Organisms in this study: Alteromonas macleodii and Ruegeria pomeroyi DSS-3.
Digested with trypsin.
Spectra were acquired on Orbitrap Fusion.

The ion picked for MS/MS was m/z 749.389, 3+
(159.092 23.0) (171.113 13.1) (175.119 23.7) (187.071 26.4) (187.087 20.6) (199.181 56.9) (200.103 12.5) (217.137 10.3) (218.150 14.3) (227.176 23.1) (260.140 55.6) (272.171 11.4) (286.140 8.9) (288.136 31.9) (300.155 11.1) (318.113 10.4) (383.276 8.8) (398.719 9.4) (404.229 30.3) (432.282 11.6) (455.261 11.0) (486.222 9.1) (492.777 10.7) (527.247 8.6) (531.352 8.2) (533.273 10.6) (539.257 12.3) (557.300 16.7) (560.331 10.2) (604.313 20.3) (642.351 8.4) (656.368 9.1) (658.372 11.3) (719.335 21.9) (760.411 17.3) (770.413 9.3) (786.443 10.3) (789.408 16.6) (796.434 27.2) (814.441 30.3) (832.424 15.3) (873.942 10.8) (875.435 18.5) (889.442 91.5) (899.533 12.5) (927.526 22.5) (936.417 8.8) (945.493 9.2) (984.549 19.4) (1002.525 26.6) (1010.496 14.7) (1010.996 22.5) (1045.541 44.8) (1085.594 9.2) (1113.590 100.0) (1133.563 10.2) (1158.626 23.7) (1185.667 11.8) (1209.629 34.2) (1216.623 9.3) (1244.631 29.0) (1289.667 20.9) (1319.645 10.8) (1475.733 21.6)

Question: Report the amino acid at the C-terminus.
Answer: R (arginine).

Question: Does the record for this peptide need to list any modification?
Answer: No modifications to list.

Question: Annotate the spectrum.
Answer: a2 = 199.18, y9 = 1045.54, y1 = 175.12, y10 = 1158.63, b2 = 227.18, immonium W = 159.09, y19²⁺ M+1 = 1011.00, y13 = 1475.73, y11 = 1289.67, y7 = 875.44, y6 = 760.41, y19²⁺ = 1010.50, int. LGE = 300.16, y16²⁺ = 873.94, int. GEM = 318.11, y4 = 560.33, int. GLD = 286.14

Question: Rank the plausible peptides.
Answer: ILGSEGTLGEMLGLDAEWAKR, 99%